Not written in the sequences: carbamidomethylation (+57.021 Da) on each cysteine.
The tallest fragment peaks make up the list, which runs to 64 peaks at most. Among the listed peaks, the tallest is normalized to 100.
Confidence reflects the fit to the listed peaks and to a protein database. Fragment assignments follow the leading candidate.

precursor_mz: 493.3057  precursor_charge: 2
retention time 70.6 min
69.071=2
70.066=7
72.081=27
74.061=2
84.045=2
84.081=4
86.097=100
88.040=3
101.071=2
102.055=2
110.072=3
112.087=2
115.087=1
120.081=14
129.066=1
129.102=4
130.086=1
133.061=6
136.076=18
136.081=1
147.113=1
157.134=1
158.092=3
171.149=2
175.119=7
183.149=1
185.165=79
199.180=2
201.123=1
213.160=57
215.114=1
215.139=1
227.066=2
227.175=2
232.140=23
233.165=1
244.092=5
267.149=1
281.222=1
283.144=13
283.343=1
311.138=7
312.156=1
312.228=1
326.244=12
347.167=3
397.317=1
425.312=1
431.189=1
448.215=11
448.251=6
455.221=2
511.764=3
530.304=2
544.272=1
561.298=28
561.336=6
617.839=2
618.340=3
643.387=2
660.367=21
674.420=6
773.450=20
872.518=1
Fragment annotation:
y1 +R 175.119
y2 +G 232.140
y3 +D 347.167
y4 +T 448.215
y5 +L 561.298
y6 +V 660.367
y7 +I 773.450
y8 +V 872.518
b2 +IV 213.160
b3 +I 326.244
b4 +V 425.312
y1-NH3 158.092
y2-NH3 215.114
y4-NH3 431.189
y5-NH3 544.272
a2 185.165
a4 397.317
int. LT 215.139
int. VIV 312.228
immonium V 72.081
immonium T 74.061
immonium L/I 86.097
immonium D 88.040
immonium R-NH3 112.087
Candidate peptides:
1. IVIVLTDGR, probability 99%
Formula: C44H80N12O13; Error: +0.1 ppm; Matched intensity: 74%; Bonds covered: 8 of 8; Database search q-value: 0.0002

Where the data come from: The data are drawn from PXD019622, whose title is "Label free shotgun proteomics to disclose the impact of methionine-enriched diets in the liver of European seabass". Organism(s): Dicentrarchus labrax. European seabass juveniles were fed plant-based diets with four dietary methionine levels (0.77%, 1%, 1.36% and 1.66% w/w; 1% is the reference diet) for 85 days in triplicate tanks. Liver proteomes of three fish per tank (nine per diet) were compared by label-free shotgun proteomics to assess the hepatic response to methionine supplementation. Recorded for this sample: material: liver; time: 85 days of feeding. Digestion of the proteins employed trypsin. Tandem mass spectra were obtained on Q Exactive.